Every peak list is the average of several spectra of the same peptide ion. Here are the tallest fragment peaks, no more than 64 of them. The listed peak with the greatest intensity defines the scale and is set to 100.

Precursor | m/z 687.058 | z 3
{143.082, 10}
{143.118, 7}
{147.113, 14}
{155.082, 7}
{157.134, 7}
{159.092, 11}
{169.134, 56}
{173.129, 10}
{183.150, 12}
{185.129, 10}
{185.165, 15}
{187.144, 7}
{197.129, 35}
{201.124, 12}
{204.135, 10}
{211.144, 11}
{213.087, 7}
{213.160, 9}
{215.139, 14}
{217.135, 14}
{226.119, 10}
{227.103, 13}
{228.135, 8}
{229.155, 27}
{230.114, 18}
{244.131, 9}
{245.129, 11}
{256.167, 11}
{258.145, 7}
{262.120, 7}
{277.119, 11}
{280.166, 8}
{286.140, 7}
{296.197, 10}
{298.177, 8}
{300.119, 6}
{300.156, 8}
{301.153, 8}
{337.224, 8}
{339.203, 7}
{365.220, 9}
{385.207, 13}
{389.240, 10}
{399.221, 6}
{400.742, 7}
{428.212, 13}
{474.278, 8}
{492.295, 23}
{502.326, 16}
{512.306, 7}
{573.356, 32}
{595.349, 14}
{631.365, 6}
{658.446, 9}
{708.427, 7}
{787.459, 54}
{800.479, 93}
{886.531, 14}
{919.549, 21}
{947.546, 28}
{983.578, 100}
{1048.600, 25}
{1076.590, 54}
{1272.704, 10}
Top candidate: VRFVAINFEPVVGEILEK
Est. probability: 99%
Modifications: none; Theoretical neutral mass: 2058.1514 Da; Explained intensity: 68%; Backbone bonds with an ion: 9 of 17; From protein: tRNA sulfurtransferase (thiI, P77718); Location: 237-254; Species: Escherichia coli
Peak labels: 147.113 is y1; 157.134 is AI-CO internal; 169.134 is PV-CO internal; 185.129 is AI internal; 197.129 is PV internal; 227.103 is EP internal; 228.135 is IN internal; 256.167 is VVG internal; 258.145 is y2-H2O; 262.120 is NF internal; 277.119 is FE internal; 286.140 is VGE internal; 296.197 is PVV internal; 300.156 is GEI internal; 385.207 is VVGE internal; 389.240 is y3; 399.221 is VGEI internal; 400.742 is b7++; 474.278 is b8++; 492.295 is y9++; 573.356 is b5; 595.349 is PVVGEI internal; 631.365 is y5; 787.459 is y7; 800.479 is b7; 886.531 is y8; 919.549 is a8; 947.546 is b8; 983.578 is y9; 1048.600 is a9; 1076.590 is b9; 1272.704 is b11

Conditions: Sample from Escherichia coli. Peptide fragmentation: HCD.